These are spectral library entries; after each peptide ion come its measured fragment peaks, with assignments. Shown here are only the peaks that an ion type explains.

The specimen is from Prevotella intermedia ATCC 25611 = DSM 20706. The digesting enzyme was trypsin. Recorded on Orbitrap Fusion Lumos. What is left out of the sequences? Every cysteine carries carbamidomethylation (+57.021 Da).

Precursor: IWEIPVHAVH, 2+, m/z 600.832
86.096 (86) <imm. L/I>
110.071 (15) <imm. H>
156.077 (18) <y(1)+>
159.092 (17) <imm. W>
255.146 (7) <y(2)+>
272.176 (48) <a(2)+>
300.171 (85) <b(2)+>
308.172 (12) <y(3)-H2O+>
326.183 (9) <y(3)+>
334.188 (8) <int. PVH>
405.225 (31) <int. PVHA>
429.214 (74) <b(3)+>
463.242 (24) <y(4)+>
504.294 (49) <int. PVHAV>
659.363 (100) <y(6)+>
772.448 (25) <y(7)+>
883.477 (13) <y(8)-H2O+>
901.489 (36) <y(8)+>
1087.565 (12) <y(9)+>
Confidence in the match: firm, 99%

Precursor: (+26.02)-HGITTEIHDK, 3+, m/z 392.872
84.044 (6) <imm. E-H2O>
84.081 (19) <imm. K-NH3>
86.096 (40) <imm. L/I>
102.055 (42) <imm. E>
110.071 (70) <imm. H>
129.102 (33) <y(1)-H2O+>
130.086 (18) <y(1)-NH3+>
136.087 (22) <a(1)+>
147.113 (22) <y(1)+>
164.082 (22) <b(1)+>
193.109 (11) <a(2)+>
200.103 (20) <y(3)++>
221.103 (55) <b(2)+>
251.150 (25) <int. IH>
253.093 (74) <int. HD>
262.140 (48) <y(2)+>
306.193 (63) <a(3)+>
334.187 (71) <b(3)+>
380.193 (14) <int. EIH>
399.199 (92) <y(3)+>
417.225 (100) <b(4)-H2O+>
435.234 (19) <b(4)+>
512.284 (41) <y(4)+>
518.273 (36) <b(5)-H2O+>
623.316 (26) <y(5)-H2O+>
641.327 (18) <y(5)+>
647.316 (21) <b(6)-H2O+>
665.328 (17) <b(6)+>
742.378 (13) <y(6)+>
Confidence in the match: good, 85%

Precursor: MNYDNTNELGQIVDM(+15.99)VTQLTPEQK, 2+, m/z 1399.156
216.097 (6) <int. NT>
246.090 (7) <b(2)+>
257.161 (6) <y(2)-H2O+>
258.145 (8) <y(2)-NH3+>
275.172 (23) <y(2)+>
355.162 (16) <int. PEQ>
386.203 (7) <y(3)-H2O+>
483.258 (8) <y(4)-H2O+>
501.267 (100) <y(4)+>
602.315 (46) <y(5)+>
715.398 (16) <y(6)+>
826.434 (11) <y(7)-NH3+>
843.460 (11) <y(7)+>
944.506 (20) <y(8)+>
965.342 (7) <b(8)-NH3+>
982.364 (7) <b(8)+>
1190.612 (7) <y(10)+>
1241.643 (10) <y(11)-CH4SO+>
1305.634 (10) <y(11)+>
1340.707 (10) <y(12)-CH4SO+>
1376.568 (6) <b(12)-NH3+>
1404.701 (12) <y(12)+>
1453.790 (8) <y(13)-CH4SO+>
1702.862 (10) <y(15)+>
Confidence in the match: firm, 99%